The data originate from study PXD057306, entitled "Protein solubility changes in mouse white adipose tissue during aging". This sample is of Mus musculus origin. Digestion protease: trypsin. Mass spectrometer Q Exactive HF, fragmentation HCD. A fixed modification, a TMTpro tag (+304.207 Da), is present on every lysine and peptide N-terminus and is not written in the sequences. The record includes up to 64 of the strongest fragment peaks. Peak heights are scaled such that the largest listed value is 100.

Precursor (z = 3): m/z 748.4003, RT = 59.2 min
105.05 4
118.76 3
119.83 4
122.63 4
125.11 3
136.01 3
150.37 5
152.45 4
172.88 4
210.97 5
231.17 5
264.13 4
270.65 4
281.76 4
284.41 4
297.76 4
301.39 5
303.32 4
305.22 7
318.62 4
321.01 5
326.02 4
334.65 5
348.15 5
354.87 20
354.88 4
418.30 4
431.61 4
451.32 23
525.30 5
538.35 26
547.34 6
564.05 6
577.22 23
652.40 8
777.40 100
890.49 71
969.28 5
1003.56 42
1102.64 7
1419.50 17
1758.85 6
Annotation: 451.32: y1 +K; 538.35: y2 +S; 652.40: y3 +N; 418.30: b1 +L; 547.34: b2 +E; 777.40: b4 +DD; 890.49: b5 +I; 1003.56: b6 +L; 1102.64: b7 +V; 305.22: tag ion
Plausible peptides:
1. LEDDILVMDDQNSK - very high, 99%
PTMs: only the fixed ones; Calculated mass: 2242.1648 Da; Observed mass: 2242.179 Da; Order taken from the database: M8-Q11